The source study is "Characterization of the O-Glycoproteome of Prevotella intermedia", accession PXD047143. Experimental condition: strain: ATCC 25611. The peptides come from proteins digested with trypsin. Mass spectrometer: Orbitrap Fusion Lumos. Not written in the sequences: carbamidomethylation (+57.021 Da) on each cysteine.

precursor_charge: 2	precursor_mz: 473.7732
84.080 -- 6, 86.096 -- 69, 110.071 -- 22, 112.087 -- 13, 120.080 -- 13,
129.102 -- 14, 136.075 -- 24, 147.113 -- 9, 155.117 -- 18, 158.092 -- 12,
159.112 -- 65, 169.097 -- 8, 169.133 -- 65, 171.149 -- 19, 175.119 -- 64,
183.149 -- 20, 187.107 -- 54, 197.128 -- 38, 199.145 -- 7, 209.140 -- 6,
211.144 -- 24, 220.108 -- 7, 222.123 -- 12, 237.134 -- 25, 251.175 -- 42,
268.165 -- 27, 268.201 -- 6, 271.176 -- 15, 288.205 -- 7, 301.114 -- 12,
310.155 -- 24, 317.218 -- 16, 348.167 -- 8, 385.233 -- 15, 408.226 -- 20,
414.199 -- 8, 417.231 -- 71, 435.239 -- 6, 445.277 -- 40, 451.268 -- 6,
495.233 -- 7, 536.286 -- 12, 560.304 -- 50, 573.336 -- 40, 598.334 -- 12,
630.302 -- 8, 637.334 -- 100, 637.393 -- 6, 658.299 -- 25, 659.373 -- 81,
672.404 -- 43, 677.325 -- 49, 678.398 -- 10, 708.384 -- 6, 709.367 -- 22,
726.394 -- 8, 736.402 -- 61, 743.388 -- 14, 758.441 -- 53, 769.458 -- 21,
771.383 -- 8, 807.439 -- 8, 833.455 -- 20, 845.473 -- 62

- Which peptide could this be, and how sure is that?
    LPVTTM[+15.9949]LR (confidence 0.99)

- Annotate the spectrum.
    86.096 imm L/I
  112.087 imm R-NH3
  158.092 y1-NH3
  175.119 y1
  183.149 a2
  211.144 b2
  271.176 y2-NH3
  288.205 y2
  385.233 y7-CH4SO++
  408.226 y7-H2O++
  417.231 y7++
  435.239 y3
  536.286 y4
  573.336 y5-CH4SO
  637.334 y5
  672.404 y6-CH4SO
  736.402 y6
  769.458 y7-CH4SO
  833.455 y7